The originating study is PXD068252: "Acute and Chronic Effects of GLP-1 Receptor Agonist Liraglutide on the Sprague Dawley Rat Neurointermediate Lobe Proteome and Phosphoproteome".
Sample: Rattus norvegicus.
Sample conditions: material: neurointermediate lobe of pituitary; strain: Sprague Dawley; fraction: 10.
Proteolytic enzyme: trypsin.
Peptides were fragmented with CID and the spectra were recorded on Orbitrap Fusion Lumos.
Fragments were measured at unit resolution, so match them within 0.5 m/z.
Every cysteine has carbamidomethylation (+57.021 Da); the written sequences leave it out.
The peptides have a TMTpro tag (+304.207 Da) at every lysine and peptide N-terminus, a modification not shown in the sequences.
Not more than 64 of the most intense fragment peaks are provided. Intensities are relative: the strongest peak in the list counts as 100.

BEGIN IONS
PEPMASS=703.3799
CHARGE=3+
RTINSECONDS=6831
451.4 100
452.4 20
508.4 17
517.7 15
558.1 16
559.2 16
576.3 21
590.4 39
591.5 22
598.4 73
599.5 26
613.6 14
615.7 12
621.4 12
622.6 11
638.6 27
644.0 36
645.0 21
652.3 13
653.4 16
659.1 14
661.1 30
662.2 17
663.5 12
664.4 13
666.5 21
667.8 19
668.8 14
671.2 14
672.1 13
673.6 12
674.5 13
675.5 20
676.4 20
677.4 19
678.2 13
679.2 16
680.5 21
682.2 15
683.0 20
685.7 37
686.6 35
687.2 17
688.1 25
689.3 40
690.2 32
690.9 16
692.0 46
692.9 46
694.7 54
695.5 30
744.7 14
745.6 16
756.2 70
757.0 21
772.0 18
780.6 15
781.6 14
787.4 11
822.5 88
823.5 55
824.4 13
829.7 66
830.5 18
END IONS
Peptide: AEM[Oxidation]AVPDFSELFK, 0.90
Modified residues: oxidation on M3
Precursor mass error: +1.0 ppm
Explained intensity: 33%
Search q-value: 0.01
Precursor neutral mass: 2107.118 Da
Order not shown by the fragments: A1-M3, A4-V5, P6-L11
Fragment annotation:
m/z 451.4: y1
m/z 822.5: b5
m/z 598.4: y2
m/z 756.2: b11^2+
m/z 829.7: b12^2+
m/z 823.5: b5 isotope
m/z 644.0: y8^2+
m/z 599.5: y2 isotope
m/z 452.4: y1 isotope
m/z 652.3: b3